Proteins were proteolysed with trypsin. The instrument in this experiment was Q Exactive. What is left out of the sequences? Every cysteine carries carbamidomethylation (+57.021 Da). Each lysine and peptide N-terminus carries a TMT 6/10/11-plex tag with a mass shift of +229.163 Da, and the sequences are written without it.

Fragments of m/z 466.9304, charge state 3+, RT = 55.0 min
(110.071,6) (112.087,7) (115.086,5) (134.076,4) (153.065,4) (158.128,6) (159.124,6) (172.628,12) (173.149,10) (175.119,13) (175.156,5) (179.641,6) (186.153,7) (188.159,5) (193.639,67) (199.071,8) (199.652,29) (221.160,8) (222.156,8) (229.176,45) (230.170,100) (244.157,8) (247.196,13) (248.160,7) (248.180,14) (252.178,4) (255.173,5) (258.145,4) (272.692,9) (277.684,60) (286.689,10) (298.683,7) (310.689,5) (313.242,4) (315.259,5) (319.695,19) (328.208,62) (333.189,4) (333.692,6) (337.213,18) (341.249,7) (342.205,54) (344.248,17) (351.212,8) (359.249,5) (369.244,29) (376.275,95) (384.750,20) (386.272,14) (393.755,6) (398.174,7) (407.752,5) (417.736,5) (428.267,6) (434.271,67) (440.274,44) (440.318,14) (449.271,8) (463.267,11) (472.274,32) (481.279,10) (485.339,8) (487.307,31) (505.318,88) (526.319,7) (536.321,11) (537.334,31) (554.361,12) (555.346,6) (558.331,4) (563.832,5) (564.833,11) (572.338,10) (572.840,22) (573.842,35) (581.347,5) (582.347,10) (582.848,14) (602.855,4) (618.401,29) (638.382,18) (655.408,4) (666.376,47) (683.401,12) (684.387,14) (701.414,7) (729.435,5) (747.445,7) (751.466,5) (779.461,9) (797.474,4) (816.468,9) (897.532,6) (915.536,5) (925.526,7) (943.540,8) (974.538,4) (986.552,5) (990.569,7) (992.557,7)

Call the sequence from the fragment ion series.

The precursor's neutral mass is 1397.769 Da, given m/z 466.9304 and charge 3+.

y series, read from the C-terminus, starting from water plus a proton (19.018):
y1 376.275: +357.257 = K(+229.16)
y2 505.318: +129.043 = E
y3 618.401: +113.083 = L/I
y4 747.445: +129.044 = E
MH+ exceeds the last y ion by 651.33, corresponding to a stretch of undetermined residues

b series read N-terminus first; origin at a proton (1.007):
b1 386.272: +385.265 = R with the terminal +229.16
b2 485.339: +99.067 = V

Across the two ladders, b 485.339 to the complement of y 747.445: 167.00 = S(+79.97)

The peptide assignment is RVS[+79.9663]ELEK, for which the calculated mass is 1397.769 Da. The masses do not tell L from I, so that choice is not read from the ladders.

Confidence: secure, 99%
Peak annotations: whole tag = 230.170 | y1 = 376.275 | y2 = 505.318 | precursor-H3PO4(3+) = 434.271 | b1(2+) = 193.639 | b3-H3PO4(2+) = 277.684 | b4-H3PO4(2+) = 342.205 | y2-H2O = 487.307 | y3 = 618.401 | b1 = 386.272 | b3-H3PO4 = 554.361 | b4-H3PO4 = 683.401 | b6-H3PO4(2+) = 463.267 | y5-H3PO4 = 816.468 | y2-H2O(2+) = 244.157 | b2 = 485.339 | b6-H3PO4 = 925.526 | y4 = 747.445 | imm. R-NH3 = 112.087 | y6-H3PO4 = 915.536 | y4-H2O = 729.435 | y1-NH3 = 359.249